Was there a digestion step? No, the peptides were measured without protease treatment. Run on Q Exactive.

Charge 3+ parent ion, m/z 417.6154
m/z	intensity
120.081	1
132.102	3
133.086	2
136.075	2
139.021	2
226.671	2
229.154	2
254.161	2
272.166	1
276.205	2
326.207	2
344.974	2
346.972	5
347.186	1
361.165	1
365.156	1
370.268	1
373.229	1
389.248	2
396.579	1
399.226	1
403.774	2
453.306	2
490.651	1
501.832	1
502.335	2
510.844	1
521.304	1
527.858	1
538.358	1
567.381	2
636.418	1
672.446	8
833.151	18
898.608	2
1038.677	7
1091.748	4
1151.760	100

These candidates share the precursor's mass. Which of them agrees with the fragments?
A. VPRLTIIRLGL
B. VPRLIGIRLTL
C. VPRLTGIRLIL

VPRLIGIRLTL, choice B. Series b and y, matched ions: 4 for A, 8 for B and 4 for C.

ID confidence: 99%
Annotated peaks:
132.102  y1
502.335  y4
672.446  y6
898.608  y8
527.858  y9++
1151.760  y10
636.418  b6
453.306  b8++
567.381  y10-H2O++
254.161  int(PR)